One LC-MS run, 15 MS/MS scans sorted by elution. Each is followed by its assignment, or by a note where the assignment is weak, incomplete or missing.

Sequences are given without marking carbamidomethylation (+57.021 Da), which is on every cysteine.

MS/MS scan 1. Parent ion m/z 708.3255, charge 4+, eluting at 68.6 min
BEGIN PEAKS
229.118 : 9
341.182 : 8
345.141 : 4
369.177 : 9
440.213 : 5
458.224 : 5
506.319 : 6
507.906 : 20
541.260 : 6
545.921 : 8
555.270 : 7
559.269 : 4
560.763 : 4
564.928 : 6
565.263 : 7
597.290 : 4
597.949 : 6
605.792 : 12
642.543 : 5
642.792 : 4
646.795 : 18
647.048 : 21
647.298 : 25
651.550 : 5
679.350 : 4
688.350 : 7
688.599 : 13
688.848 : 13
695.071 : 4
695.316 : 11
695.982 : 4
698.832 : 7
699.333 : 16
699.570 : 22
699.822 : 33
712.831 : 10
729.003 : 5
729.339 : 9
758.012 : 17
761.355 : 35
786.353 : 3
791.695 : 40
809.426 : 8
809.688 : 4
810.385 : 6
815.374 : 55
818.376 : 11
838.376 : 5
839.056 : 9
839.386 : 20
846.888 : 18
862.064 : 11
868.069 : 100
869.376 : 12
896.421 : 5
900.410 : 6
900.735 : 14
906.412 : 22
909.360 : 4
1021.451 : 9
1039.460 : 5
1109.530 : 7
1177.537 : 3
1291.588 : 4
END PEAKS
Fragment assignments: {"y11 2+": 712.831, "y12 2+ +P": 761.355, "y12 3+": 507.906, "y13 2+ +N": 818.376, "y13 3+": 545.921, "y14 2+ +G": 846.888, "y14 3+": 564.928, "y15 2+ +V": 896.421, "y15 3+": 597.949, "y17 3+ +YE": 695.316, "y18 3+ +T": 729.003, "y19 3+ +S": 758.012, "y20 3+ +T": 791.695, "y21 3+ +A": 815.374, "y22 3+ +A": 839.056, "y23 3+ +S": 868.069, "y24 3+ +D": 906.412, "b2 +ID": 229.118, "b5 +SAA": 458.224, "b6 +T": 559.269, "b10": 1039.460, "y14-NH3 2+": 838.376, "b4-H2O": 369.177, "b5-H2O": 440.213, "b6-H2O": 541.260, "b8-H2O": 729.339, "b10-H2O": 1021.451, "b12-H2O": 1177.537, "b13-H2O": 1291.588, "internal DSAA": 345.141, "y14 3+ M+1": 565.263, "y22 3+ M+1": 839.386}
Peptide: IDSAATSTYEVGNPPDYRGQNCMRK (99%)
Precursor mass error: -2.9 ppm | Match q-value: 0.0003 | Organism: Mus musculus | Observed mass: 2829.273 Da

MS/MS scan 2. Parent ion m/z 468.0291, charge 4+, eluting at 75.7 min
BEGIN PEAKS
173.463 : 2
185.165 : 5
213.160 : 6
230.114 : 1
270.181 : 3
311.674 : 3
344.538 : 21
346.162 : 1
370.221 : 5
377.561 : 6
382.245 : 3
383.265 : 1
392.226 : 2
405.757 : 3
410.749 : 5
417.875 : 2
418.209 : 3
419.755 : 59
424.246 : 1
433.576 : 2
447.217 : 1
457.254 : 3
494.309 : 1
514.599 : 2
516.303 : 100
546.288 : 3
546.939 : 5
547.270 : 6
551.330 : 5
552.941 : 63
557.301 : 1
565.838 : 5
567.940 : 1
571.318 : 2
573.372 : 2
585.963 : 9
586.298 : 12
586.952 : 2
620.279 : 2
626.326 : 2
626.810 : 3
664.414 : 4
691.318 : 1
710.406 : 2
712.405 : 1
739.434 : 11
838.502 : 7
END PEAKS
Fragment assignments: {"y10 2+": 516.303, "y10 3+": 344.538, "y11 2+ +V": 565.838, "y11 3+": 377.561, "b7": 739.434, "b7 2+": 370.221, "b8 +V": 838.502, "b8 2+": 419.755, "b8-H2O 2+": 410.749, "internal IV-CO": 185.165, "internal IV": 213.160, "internal GIV": 270.181, "internal LGIV": 383.265}
Peptide: KTPELGIVPPPPTARPAK (60%); another sequence or form (40%)
Observed mass: 1868.087 Da

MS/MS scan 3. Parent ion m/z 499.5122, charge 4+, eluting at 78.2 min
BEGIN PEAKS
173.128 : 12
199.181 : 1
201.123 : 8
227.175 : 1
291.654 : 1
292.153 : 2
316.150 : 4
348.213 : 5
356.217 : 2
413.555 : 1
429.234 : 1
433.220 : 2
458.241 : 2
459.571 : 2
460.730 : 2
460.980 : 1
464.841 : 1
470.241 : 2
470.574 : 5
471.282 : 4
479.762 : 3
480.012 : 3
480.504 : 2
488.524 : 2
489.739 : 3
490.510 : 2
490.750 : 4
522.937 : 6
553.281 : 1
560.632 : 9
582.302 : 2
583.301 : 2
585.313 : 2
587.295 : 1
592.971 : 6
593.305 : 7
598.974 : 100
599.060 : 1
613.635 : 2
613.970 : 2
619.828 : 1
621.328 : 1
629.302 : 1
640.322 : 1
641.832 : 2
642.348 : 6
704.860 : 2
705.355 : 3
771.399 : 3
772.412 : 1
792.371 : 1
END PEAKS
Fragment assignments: {"y5": 640.322, "y11 2+": 619.828, "y11 3+": 413.555, "y14 3+ +DRG": 522.937, "y15 3+ +L": 560.632, "y16 3+ +D": 598.974, "b2 +SL": 201.123, "b3 +D": 316.150, "b4 +L": 429.234, "a2": 173.128}
Peptide: SLDLDRGPSTLTVHAEQR (75%); another sequence or form (25%)
Observed mass: 1994.020 Da

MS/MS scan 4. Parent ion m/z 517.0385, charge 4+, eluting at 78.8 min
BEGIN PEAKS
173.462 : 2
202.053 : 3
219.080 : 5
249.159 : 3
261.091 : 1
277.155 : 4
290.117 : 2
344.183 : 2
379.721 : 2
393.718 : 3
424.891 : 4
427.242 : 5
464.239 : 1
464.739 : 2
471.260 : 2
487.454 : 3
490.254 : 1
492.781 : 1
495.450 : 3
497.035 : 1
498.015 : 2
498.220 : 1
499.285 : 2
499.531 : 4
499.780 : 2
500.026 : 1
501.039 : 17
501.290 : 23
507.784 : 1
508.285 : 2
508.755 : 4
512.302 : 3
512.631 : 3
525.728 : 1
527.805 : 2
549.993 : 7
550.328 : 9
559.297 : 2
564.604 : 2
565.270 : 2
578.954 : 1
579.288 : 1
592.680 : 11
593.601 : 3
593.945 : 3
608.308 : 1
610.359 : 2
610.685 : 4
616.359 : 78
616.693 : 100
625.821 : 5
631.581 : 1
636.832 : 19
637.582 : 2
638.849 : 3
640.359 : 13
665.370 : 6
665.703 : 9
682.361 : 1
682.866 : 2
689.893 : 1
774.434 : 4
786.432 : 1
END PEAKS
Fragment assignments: {"y10 2+": 471.260, "y11 2+ +L": 527.805, "y13 2+ +PQ": 640.359, "y13 3+": 427.242, "y14 2+ +V": 689.893, "y15 3+ +R": 512.302, "y16 3+ +L": 549.993, "y17 3+ +Q": 592.680, "y18 3+ +A": 616.359, "y19 3+ +M[+15.9949]": 665.370, "b2 +AM[+15.9949]": 219.080, "b3 +A": 290.117, "b6 2+ +QLR": 344.183, "b7 +V": 786.432, "b7 2+": 393.718, "precursor-CH4SO 4+": 501.039, "precursor-CH4SO 4+ M+1": 501.290, "y16 3+ M+1": 550.328, "y18 3+ M+1": 616.693, "y19 3+ M+1": 665.703}
Peptide: AM[+15.9949]AQLRVPQLGPRAPSATGK (90%)
Precursor mass error: -0.6 ppm | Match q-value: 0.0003 | Organism: Mus musculus | Observed mass: 2064.125 Da

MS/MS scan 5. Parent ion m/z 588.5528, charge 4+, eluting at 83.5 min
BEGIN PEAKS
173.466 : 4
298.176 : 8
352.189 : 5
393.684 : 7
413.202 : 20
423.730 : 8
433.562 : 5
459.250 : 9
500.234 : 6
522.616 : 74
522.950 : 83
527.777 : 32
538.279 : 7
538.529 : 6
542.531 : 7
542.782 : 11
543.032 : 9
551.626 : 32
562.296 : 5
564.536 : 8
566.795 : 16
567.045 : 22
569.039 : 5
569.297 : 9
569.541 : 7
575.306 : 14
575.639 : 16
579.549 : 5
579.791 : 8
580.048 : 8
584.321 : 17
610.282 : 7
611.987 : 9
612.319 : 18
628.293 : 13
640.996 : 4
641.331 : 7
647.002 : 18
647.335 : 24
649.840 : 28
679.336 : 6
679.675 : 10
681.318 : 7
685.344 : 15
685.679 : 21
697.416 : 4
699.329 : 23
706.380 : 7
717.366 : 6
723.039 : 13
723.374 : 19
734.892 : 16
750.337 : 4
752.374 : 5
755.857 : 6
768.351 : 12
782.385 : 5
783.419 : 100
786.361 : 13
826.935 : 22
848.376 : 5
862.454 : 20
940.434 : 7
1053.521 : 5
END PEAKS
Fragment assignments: {"y8 2+": 423.730, "y9 2+ +A": 459.250, "y10 2+ +H": 527.777, "y10 3+": 352.189, "y11 2+ +L": 584.321, "y12 2+ +M": 649.840, "y12 3+": 433.562, "y13 2+ +L": 706.380, "y14 2+ +G": 734.892, "y15 2+ +P": 783.419, "y15 3+": 522.616, "y16 2+ +S": 826.935, "y16 3+": 551.626, "y17 2+ +A": 862.454, "y17 3+": 575.306, "y19 3+ +SQ": 647.002, "y20 3+ +D": 685.344, "y21 3+ +L": 723.039, "y21 4+": 542.531, "y22 4+ +P": 566.795, "b3 +SPL": 298.176, "b4 +D": 413.202, "b5 +S": 500.234, "b6 +Q": 628.293, "b7 +A": 699.329, "b8 +S": 786.361, "b10 +PG": 940.434, "b11 +L": 1053.521, "y12-NH3 2+": 641.331, "b6-H2O": 610.282, "b7-H2O": 681.318, "b8-H2O": 768.351, "y15 3+ M+1": 522.950, "y21 4+ M+1": 542.782, "y21 4+ M+2": 543.032, "y22 4+ M+1": 567.045, "y17 3+ M+1": 575.639, "y19 3+ M+1": 647.335, "y20 3+ M+1": 685.679, "y21 3+ M+1": 723.374}
Peptide: SPLDSQASPGLMLHAGAATSQRR (90%); PSLDSQASPGLMLHAGAATSQRR (5%)
Precursor mass error: +0.4 ppm | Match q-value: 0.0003 | Organism: Mus musculus | Observed mass: 2350.182 Da

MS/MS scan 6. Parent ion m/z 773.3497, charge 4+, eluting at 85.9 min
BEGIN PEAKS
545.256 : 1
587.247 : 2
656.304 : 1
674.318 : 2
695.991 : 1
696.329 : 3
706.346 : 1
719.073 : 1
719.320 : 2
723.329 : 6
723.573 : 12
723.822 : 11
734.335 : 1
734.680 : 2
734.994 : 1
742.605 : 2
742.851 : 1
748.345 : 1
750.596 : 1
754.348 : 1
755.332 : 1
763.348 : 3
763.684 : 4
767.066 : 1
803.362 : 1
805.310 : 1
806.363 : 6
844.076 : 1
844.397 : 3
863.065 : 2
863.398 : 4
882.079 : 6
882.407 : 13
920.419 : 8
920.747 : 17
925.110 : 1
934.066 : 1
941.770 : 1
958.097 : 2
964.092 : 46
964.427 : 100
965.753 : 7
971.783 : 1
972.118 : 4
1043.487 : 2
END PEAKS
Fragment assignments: {"y18 2+": 1043.487, "y18 3+": 695.991, "y19 3+ +D": 734.335, "y20 3+ +S": 763.348, "y21 3+ +E": 806.363, "y23 3+ +GL": 863.065, "y24 3+ +G": 882.079, "y25 3+ +D": 920.419, "y26 3+ +M": 964.092, "b7": 674.318, "b8 +E": 803.362, "b7-H2O": 656.304, "y18 3+ M+1": 696.329, "y20 3+ M+1": 763.684, "y23 3+ M+1": 863.398, "y24 3+ M+1": 882.407, "y25 3+ M+1": 920.747, "y26 3+ M+1": 964.427}
Peptide: TVMDGGLESDGPNMTENGLEDESRPQRR (90%)
Precursor mass error: -2.6 ppm | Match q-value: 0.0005 | Organism: Mus musculus | Observed mass: 3089.370 Da

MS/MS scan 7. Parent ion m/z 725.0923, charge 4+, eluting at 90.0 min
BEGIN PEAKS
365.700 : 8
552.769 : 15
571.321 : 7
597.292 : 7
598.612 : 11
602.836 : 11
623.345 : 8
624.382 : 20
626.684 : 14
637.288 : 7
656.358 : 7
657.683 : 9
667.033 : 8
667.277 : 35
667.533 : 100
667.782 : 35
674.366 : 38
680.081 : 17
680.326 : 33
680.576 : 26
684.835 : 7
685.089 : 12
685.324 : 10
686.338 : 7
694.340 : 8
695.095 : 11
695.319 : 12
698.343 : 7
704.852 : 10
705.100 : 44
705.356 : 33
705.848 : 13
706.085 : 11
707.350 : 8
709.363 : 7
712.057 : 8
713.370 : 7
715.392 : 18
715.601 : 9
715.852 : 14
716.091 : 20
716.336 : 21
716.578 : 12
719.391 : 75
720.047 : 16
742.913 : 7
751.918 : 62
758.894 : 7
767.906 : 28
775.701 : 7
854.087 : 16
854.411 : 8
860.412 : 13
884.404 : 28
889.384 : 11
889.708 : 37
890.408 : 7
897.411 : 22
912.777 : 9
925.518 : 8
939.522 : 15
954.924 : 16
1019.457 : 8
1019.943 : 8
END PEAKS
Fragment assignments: {"y15 2+": 897.411, "y15 3+": 598.612, "y16 2+ +D": 954.924, "y17 2+ +E": 1019.457, "b10 2+": 552.769, "y7-H2O": 890.408, "b6-NH3": 623.345, "b13-H2O 2+": 705.848}
Peptide: VRAAEIGYEDPINPTYEATNAM[+15.9949]YHR (60%); another sequence or form (40%)
Observed mass: 2896.340 Da

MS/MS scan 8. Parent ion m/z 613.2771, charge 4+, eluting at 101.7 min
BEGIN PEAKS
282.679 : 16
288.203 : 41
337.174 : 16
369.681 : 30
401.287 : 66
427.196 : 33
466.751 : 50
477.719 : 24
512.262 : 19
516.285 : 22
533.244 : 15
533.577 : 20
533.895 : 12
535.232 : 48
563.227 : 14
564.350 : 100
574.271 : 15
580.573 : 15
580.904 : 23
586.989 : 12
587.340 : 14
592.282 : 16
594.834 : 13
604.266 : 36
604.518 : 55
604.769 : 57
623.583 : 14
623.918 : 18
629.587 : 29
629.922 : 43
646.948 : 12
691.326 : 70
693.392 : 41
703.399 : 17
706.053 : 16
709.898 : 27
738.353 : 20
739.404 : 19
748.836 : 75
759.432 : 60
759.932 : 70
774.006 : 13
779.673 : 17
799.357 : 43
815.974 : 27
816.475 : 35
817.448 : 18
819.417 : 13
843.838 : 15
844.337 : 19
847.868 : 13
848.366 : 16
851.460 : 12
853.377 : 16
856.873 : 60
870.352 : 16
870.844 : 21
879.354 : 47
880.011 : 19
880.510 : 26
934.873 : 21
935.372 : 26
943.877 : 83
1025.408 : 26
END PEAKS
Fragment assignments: {"y2 +LR": 288.203, "y3 +L": 401.287, "y4 +Y": 564.350, "y4 2+": 282.679, "y5 +E": 693.392, "y7 +SA": 851.460, "y11 2+": 691.326, "y12 2+ +D": 748.836, "y13 2+ +T": 799.357, "y13 3+": 533.244, "y14 2+ +D": 856.873, "y16 3+ +PE": 646.948, "y19 3+ +NHF": 779.673, "b4": 512.262, "b6 +PE": 738.353, "b6 2+": 369.681, "b7 +D": 853.377, "b7 2+": 427.196, "b8 2+ +T": 477.719, "b9 2+ +D": 535.232, "b14 2+": 843.838, "b15 2+ +A": 879.354, "b16 2+ +E": 943.877, "b16 3+": 629.587, "b17 2+ +Y": 1025.408, "y14-H2O 2+": 847.868, "y14-NH3 2+": 848.366, "b5-NH3": 592.282, "b15-H2O 2+": 870.352, "b15-NH3 2+": 870.844, "b16-H2O 2+": 934.873, "y13 3+ M+1": 533.577, "b16 3+ M+1": 629.922, "b14 2+ M+1": 844.337, "b16-H2O 2+ M+1": 935.372}
Peptide: INHFPEDTDYDHDSAEYLLR (99%)
Precursor mass error: -1.2 ppm | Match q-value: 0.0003 | Organism: Mus musculus | Observed mass: 2449.079 Da

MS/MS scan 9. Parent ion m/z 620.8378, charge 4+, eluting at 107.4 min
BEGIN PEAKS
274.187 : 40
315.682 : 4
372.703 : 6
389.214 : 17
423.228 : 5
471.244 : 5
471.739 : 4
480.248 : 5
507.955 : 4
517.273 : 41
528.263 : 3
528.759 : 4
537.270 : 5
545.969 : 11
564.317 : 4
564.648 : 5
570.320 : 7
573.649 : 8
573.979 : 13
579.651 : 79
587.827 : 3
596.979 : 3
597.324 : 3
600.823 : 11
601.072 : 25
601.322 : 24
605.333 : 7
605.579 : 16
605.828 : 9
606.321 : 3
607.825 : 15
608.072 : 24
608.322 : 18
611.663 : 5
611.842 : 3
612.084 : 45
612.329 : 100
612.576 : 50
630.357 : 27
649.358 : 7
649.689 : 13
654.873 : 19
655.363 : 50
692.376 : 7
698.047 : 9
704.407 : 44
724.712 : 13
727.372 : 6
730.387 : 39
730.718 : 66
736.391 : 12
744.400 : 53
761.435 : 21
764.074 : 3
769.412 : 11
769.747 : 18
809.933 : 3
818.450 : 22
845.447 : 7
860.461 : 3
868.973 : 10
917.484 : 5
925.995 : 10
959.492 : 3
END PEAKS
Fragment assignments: {"y2 +VR": 274.187, "y3 +D": 389.214, "y4 +Q": 517.273, "y5 +L": 630.357, "y5 2+": 315.682, "y6 +N": 744.400, "y6 2+": 372.703, "y7 +T": 845.447, "y7 2+": 423.228, "y8 +N": 959.492, "y8 2+": 480.248, "y9 2+ +N": 537.270, "b12 2+": 654.873, "b13 2+ +V": 704.407, "b14 2+ +N": 761.435, "b14 3+": 507.955, "b15 2+ +N": 818.450, "b15 3+": 545.969, "b16 2+ +T": 868.973, "b16 3+": 579.651, "b17 2+ +N": 925.995, "b18 3+ +L": 655.363, "b19 3+ +Q": 698.047, "b20 3+ +D": 736.391, "b21 3+ +V": 769.412, "y6-NH3": 727.372, "y8-H2O 2+": 471.244, "y8-NH3 2+": 471.739, "y9-H2O 2+": 528.263, "y9-NH3 2+": 528.759, "b15-NH3 2+": 809.933, "b16-NH3 2+": 860.461, "b17-NH3 2+": 917.484, "b21 3+ M+1": 769.747}
Peptide: DGRLQIGDRLLAVNNTNLQDVR (90%)
Precursor mass error: -1.4 ppm | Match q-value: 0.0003 | Organism: Mus musculus | Observed mass: 2479.322 Da

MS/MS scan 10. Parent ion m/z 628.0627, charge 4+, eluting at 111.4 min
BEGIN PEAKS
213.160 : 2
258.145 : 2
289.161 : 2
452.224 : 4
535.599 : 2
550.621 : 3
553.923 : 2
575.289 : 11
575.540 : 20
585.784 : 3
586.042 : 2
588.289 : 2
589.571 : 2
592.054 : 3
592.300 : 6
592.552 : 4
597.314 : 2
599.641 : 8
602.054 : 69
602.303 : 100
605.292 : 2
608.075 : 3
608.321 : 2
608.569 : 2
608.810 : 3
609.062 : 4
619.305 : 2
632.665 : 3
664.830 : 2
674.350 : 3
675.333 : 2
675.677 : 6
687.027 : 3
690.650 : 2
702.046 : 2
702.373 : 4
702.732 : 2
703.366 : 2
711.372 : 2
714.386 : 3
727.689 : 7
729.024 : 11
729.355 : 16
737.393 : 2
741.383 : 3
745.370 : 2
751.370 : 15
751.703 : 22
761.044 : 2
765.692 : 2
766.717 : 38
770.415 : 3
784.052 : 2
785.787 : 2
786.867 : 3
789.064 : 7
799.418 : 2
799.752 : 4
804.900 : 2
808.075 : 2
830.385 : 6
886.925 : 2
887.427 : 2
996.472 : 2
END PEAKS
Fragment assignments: {"y11 2+": 664.830, "y12 2+ +E": 729.355, "y13 2+ +D": 786.867, "y14 2+ +S": 830.385, "y14 3+": 553.923, "y15 2+ +L": 886.925, "y19 3+": 727.689, "y20 3+ +A": 751.370, "y21 3+ +L": 789.064, "y21 4+": 592.054, "y22 3+ +G": 808.075, "b3 +SGL": 258.145, "b8": 737.393, "y21 4+ M+1": 592.300, "y21 4+ M+2": 592.552, "y20 3+ M+1": 751.703, "y15 2+ M+1": 887.427}
Peptide: SGLAGHLTLSDEDLTSVTQNHWK (90%)
Precursor mass error: -1.1 ppm | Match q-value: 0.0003 | Organism: Mus musculus | Observed mass: 2508.222 Da

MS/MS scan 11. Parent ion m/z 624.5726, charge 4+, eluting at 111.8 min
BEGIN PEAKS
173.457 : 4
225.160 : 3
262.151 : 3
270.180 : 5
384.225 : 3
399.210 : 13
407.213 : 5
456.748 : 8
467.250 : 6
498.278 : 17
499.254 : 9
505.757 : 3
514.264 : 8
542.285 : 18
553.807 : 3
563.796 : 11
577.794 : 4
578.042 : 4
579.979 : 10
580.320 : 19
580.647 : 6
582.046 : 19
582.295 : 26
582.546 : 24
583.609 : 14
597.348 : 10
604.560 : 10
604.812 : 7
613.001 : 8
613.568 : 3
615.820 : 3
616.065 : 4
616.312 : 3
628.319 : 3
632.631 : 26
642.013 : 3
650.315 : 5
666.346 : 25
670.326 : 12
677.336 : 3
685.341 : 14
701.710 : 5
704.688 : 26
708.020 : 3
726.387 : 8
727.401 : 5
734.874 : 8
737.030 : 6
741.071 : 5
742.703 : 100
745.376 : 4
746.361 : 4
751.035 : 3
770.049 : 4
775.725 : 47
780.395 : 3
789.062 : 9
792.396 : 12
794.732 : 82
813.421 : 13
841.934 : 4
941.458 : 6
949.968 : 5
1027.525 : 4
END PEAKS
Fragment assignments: {"y2 +SR": 262.151, "y3 +H": 399.210, "y4 +V": 498.278, "y5 +V": 597.348, "y6 +E": 726.387, "y7 +S": 813.421, "y7 2+": 407.213, "y8 2+ +V": 456.748, "y11 2+ +EVD": 628.319, "y14 3+ +RVN": 542.285, "y15 3+ +L": 579.979, "y16 3+ +V": 613.001, "y17 3+ +C": 666.346, "y18 3+ +D": 704.688, "y19 3+ +N": 742.703, "y20 3+ +V": 775.725, "y20 4+": 582.046, "y21 3+ +G": 794.732, "b3 +LGV": 270.180, "b4 +N": 384.225, "b5 +D": 499.254, "b9": 1027.525, "b9 2+": 514.264, "b10 2+ +V": 563.796, "b12 2+ +NE": 685.341, "b13 2+ +V": 734.874, "b14 2+ +D": 792.396, "b15 2+ +V": 841.934, "b17 2+ +SE": 949.968, "b20 3+ +VVH": 745.376, "y5-NH3": 580.320, "b9-NH3 2+": 505.757, "b17-NH3 2+": 941.458, "y20 4+ M+1": 582.295, "y20 4+ M+2": 582.546}
Peptide: LGVNDCVLRVNEVDVSEVVHSR (99%)
Precursor mass error: +0.6 ppm | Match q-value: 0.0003 | Organism: Mus musculus | Observed mass: 2494.261 Da

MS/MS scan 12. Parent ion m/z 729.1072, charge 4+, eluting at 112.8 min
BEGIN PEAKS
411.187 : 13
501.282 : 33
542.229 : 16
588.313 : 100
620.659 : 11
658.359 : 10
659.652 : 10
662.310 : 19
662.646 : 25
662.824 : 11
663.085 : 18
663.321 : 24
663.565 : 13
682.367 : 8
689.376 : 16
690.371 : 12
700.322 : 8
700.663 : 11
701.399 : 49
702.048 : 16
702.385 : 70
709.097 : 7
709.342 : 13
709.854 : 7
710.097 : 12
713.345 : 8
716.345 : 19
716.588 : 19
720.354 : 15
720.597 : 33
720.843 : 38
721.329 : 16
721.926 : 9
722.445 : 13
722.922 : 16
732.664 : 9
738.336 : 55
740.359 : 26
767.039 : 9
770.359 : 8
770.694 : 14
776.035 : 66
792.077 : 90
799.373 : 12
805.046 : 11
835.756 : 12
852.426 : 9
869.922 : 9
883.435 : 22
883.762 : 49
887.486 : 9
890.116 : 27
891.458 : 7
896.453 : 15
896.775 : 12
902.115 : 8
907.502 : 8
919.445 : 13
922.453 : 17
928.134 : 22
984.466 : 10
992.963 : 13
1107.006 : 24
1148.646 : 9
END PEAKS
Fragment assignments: {"y4": 501.282, "y5 +S": 588.313, "y6 +L": 701.399, "y23 3+": 890.116, "b16 2+": 919.445, "b17 2+ +M[+15.9949]": 992.963, "b17 3+": 662.310, "b18 3+ +N": 700.322, "b19 2+ +N": 1107.006, "b19 3+": 738.336, "b20 3+ +L": 776.035, "b21 3+ +S": 805.046, "b17 3+ M+1": 662.646}
Peptide: MNDDATQQLVHRTEVVM[+15.9949]NNLSPAWK (90%)
Precursor mass error: +3.0 ppm | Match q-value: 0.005 | Organism: Mus musculus | Observed mass: 2912.400 Da

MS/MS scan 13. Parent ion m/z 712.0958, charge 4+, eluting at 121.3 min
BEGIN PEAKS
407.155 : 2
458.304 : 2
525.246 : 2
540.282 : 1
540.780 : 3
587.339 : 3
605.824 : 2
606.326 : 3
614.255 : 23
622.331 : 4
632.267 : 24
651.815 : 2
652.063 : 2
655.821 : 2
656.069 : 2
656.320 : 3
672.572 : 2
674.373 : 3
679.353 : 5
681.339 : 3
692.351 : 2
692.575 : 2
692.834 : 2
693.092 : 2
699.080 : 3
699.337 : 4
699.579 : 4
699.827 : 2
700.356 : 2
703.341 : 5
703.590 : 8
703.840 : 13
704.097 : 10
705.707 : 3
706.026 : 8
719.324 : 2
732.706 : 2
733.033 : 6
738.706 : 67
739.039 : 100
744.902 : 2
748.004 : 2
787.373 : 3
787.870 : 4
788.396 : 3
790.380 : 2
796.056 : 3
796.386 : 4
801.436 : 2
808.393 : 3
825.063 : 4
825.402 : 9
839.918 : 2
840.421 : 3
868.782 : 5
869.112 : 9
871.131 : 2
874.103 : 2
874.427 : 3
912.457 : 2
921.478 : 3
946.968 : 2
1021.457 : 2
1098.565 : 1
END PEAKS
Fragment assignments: {"y4": 458.304, "y5 +E": 587.339, "y6 +S": 674.373, "y19 3+": 738.706, "y21 3+ +GD": 796.056, "y22 3+ +S": 825.063, "y23 3+ +F": 874.103, "y23 4+": 655.821, "b6": 632.267, "y19-H2O 2+": 1098.565, "b6-H2O": 614.255, "internal FSGD": 407.155, "y23 4+ M+1": 656.069, "y23 4+ M+2": 656.320, "y19 3+ M+1": 739.039, "y21 3+ M+1": 796.386, "y22 3+ M+1": 825.402}
Peptide: QPFSGDPHMVSLHIYFSNNSETPIK (90%)
Precursor mass error: -0.0 ppm | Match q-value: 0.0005 | Organism: Mus musculus | Observed mass: 2844.354 Da

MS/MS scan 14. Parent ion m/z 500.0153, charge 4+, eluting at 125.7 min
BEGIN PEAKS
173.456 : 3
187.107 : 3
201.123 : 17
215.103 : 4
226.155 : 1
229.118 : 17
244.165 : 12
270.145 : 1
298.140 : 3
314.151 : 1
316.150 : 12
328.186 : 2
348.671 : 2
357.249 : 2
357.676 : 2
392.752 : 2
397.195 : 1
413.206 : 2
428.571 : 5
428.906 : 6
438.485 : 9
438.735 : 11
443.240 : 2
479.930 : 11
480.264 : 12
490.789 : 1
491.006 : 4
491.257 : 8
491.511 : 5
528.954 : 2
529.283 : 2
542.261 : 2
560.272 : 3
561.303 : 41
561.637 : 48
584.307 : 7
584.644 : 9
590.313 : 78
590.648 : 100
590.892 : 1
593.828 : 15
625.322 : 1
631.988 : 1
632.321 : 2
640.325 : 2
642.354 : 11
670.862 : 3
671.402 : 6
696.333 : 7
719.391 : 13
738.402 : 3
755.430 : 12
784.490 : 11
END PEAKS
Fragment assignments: {"y10 2+": 593.828, "y11 2+ +P": 642.354, "y11 3+": 428.571, "y12 2+ +G": 670.862, "y13 2+ +P": 719.391, "y13 3+": 479.930, "y14 3+ +F": 528.954, "y15 3+ +P": 561.303, "y16 3+ +S": 590.313, "b2 +DL": 229.118, "b3 +S": 316.150, "b4 +P": 413.206, "b5 +F": 560.272, "b3-H2O": 298.140, "b5-H2O": 542.261, "b7-H2O": 696.333, "a2": 201.123, "y11 3+ M+1": 428.906, "y13 3+ M+1": 480.264, "y14 3+ M+1": 529.283, "y15 3+ M+1": 561.637, "y16 3+ M+1": 590.648}
Peptide: DLSPFPGPPAHWLLGHQK (90%)
Precursor mass error: +0.1 ppm | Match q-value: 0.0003 | Organism: Mus musculus | Observed mass: 1996.032 Da

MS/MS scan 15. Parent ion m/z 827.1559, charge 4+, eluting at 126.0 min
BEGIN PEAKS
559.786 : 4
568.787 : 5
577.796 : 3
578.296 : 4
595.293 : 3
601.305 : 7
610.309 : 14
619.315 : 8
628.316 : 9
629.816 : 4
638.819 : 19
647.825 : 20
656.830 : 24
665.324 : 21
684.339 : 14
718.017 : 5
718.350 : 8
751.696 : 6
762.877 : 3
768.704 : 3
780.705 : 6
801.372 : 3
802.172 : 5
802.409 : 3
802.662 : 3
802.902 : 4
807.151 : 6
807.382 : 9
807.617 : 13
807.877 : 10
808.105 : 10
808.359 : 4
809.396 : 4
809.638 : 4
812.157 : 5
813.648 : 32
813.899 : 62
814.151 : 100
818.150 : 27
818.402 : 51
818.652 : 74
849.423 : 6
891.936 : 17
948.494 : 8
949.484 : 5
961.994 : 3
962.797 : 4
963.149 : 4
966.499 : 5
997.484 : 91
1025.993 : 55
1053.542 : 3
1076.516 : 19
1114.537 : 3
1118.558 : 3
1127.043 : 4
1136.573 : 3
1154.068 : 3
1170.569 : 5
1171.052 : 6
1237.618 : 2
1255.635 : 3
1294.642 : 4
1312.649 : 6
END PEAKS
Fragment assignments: {"y14 2+": 891.936, "y16 2+ +PN": 997.484, "y16 3+": 665.324, "y17 2+ +G": 1025.993, "y17 3+": 684.339, "y18 2+ +T": 1076.516, "y18 3+": 718.017, "y19 2+ +T": 1127.043, "y19 3+": 751.696, "y20 2+ +S": 1170.569, "y20 3+": 780.705, "b8": 966.499, "b9 +S": 1053.542, "b10 2+ +T": 577.796, "b11 +T": 1255.635, "b11 2+": 628.316, "b12 +G": 1312.649, "b12 2+": 656.830, "b7-H2O": 849.423, "b8-H2O": 948.494, "b8-NH3": 949.484, "b10-H2O": 1136.573, "b10-H2O 2+": 568.787, "b11-H2O": 1237.618, "b11-H2O 2+": 619.315, "b12-H2O": 1294.642, "b12-H2O 2+": 647.825, "b10 2+ M+1": 578.296, "y18 3+ M+1": 718.350}
Peptide: EYQPHVIVSTTGPNPFNTLTDRELEEYR (60%); another sequence or form (40%)
Observed mass: 3304.594 Da

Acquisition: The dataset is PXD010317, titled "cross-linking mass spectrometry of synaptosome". Taxonomy: Mus musculus. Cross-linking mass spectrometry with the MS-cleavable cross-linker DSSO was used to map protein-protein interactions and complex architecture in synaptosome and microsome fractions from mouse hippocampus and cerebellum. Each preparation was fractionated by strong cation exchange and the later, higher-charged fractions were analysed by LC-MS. Digestion of the proteins employed trypsin. Fragmentation by CID; spectra measured on LTQ Orbitrap Elite.